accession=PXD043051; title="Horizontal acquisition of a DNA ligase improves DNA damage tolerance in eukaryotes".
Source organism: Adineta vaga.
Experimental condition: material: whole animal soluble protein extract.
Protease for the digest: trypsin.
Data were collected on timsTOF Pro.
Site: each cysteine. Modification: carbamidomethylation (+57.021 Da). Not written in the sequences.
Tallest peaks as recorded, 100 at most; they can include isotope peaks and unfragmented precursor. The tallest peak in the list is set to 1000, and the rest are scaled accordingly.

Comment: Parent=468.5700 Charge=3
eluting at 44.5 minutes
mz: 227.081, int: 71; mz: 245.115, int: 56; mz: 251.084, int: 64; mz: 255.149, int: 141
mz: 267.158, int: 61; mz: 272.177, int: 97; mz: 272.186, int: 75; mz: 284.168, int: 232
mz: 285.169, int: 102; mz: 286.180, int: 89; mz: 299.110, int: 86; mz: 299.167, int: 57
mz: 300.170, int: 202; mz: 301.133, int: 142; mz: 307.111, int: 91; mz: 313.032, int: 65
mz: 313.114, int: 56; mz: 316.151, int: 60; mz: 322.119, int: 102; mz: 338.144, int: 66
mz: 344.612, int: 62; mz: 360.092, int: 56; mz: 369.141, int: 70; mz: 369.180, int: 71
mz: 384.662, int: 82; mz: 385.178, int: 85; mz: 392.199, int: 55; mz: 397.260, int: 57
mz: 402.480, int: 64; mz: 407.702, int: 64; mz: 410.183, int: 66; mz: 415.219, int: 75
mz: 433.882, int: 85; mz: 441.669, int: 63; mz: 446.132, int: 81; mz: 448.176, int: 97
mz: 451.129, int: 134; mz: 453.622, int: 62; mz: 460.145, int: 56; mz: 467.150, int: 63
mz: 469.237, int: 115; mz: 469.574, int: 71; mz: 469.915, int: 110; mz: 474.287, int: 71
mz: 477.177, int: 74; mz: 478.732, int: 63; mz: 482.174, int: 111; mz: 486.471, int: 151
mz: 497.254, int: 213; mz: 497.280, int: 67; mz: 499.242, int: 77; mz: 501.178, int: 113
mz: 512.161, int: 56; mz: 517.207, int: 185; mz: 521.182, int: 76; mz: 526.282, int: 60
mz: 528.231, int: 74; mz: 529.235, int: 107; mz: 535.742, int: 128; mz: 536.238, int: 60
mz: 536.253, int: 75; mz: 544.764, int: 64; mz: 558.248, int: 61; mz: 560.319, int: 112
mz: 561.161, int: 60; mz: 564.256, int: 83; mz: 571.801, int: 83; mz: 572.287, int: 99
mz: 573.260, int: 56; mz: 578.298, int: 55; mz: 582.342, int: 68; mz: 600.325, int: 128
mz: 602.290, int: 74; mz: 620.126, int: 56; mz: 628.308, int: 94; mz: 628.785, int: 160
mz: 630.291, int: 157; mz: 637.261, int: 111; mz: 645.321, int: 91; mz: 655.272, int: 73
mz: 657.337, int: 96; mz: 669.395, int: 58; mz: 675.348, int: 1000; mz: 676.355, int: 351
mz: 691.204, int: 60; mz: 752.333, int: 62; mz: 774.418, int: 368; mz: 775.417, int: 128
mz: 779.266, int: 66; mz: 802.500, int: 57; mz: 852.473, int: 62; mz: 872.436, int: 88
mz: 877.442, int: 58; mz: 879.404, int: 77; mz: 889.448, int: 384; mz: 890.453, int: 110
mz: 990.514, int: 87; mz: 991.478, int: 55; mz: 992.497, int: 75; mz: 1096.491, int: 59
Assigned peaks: a2 272.18 | y2 284.17 | y2 isotope 285.17 | b2 300.17 | int TDV 316.15 | y3 397.26 | b4-H2O 497.25 | int WNTD 517.21 | y4 560.32 | b5 630.29 | y5-H2O 657.34 | y5 675.35 | y5 isotope 676.36 | y6 774.42 | y6 isotope 775.42 | y7 889.45 | y7 isotope 890.45
Interpretation: LWNTDVDYIHK (near certain)
Mods: none; Elemental formula: C65H94N16O19; Precursor mass error: +0.0 ppm; Share of listed intensity explained: 37%; Bonds covered: 7 of 10; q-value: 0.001; Precursor neutral mass: 1402.688 Da; Stretches of unproven order: L1-W2, N3-T4, H10-K11